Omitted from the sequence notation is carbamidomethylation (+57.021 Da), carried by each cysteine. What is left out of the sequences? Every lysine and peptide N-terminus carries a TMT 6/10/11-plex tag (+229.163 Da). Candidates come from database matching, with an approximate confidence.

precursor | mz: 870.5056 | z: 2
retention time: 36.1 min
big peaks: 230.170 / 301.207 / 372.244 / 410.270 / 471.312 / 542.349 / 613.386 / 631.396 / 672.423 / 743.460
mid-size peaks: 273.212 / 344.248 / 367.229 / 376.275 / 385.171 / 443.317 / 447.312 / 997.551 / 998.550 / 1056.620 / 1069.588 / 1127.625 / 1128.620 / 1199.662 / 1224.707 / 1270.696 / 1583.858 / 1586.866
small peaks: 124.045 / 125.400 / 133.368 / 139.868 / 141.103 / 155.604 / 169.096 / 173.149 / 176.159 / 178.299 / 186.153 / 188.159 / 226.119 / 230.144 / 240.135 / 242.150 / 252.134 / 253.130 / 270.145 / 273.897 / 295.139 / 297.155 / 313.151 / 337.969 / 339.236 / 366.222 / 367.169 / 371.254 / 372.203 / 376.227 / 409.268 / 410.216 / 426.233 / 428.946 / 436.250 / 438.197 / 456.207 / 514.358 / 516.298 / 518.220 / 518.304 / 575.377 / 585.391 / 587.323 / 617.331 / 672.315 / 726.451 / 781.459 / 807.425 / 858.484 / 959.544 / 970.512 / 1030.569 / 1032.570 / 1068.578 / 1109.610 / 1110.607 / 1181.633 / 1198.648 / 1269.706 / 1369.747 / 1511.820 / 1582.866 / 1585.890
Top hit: AAVAAPATDAPQAK, secure
Modified residues: only the fixed ones; Molecular formula: C71[13C]8H132N18[15N]2O23; Mass error: -1.0 ppm; Cleavages seen: 11 of 13; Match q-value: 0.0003; Protein: Neural cell adhesion molecule 1 (Ncam1, P13595); Protein positions: 961-974; Protein's organism: Mus musculus; Measured neutral mass: 1738.997 Da; Specificity: one end was not made by the enzyme
Assigned peaks:
ion	m/z
y1 +K	376.275
y2 +A	447.312
y4 +PQ	672.423
y5 +A	743.460
y6 +D	858.484
y8 +AT	1030.569
y9 +P	1127.625
y11 +AA	1269.706
b1 +A	301.207
b2 +A	372.244
b3 +V	471.312
b4 +A	542.349
b5 +A	613.386
b9	997.551
b10 +A	1068.578
y9-H2O	1109.610
y9-NH3	1110.607
y10-NH3	1181.633
a1	273.212
a2	344.248
a3	443.317
a4	514.358
a5	585.391
int(AP-CO)	141.103
int(AP)	169.096
int(PQ)	226.119
int(AAP)	240.135
int(AVA)	242.150
int(PAT-H2O)	252.134
int(PAT)	270.145
int(APQ)	297.155
int(PATD)	385.171
int(PATDA)	456.207
intact tag	230.170
b9 M+1	998.550
y9 M+1	1128.620

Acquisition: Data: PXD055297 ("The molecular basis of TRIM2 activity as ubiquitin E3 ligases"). Species in the dataset: Homo sapiens and Mus musculus. Experimental condition: method: TMT isobaric labelling, high pH reversed-phase fractionation, nanoLC-MS/MS DDA; fraction: fraction 10. Proteins were digested with trypsin. Ion dissociation was performed by HCD.